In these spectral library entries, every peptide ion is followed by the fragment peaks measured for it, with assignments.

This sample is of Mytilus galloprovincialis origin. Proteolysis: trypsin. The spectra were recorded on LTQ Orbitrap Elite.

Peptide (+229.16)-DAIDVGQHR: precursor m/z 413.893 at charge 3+
(101.071,41) "imm. Q"
(110.071,208) "imm. H"
(113.107,31)
(136.075,28)
(141.102,34)
(156.077,36)
(158.092,58) "y1-NH3"
(173.128,57)
(175.119,332) "y1"
(183.280,24)
(186.087,35) "int. GQ"
(187.107,67)
(221.103,42)
(230.170,133) "tag ion"
(247.198,25)
(249.098,35)
(252.145,65)
(253.241,139)
(255.248,31)
(257.255,150)
(259.275,134)
(261.268,206)
(273.212,55)
(278.125,38)
(295.151,235) "y2-NH3"
(305.136,40)
(312.178,201) "y2"
(323.146,24) "int. GQH"
(345.197,500) "b1"
(376.275,50)
(388.239,355) "a2"
(405.200,35)
(406.183,50)
(416.234,999) "b2"
(423.210,49) "y3-NH3"
(429.087,37)
(433.259,37)
(440.236,76) "y3"
(462.221,24)
(473.327,27)
(480.231,147) "y4-NH3"
(497.258,729) "y4"
(501.323,127) "a3"
(509.263,46)
(529.318,306) "b3"
(535.943,25)
(548.673,25)
(550.265,25)
(570.991,25)
(572.361,74)
(594.355,34)
(596.327,258) "y5"
(601.854,35)
(643.347,25)
(644.345,974) "b4"
(655.562,27)
(694.326,42) "y6-NH3"
(711.353,195) "y6"
(816.355,27)
(868.620,28)
(873.966,37)
(949.706,35)
(1097.234,31)
(1231.171,35)
Est. probability: 99%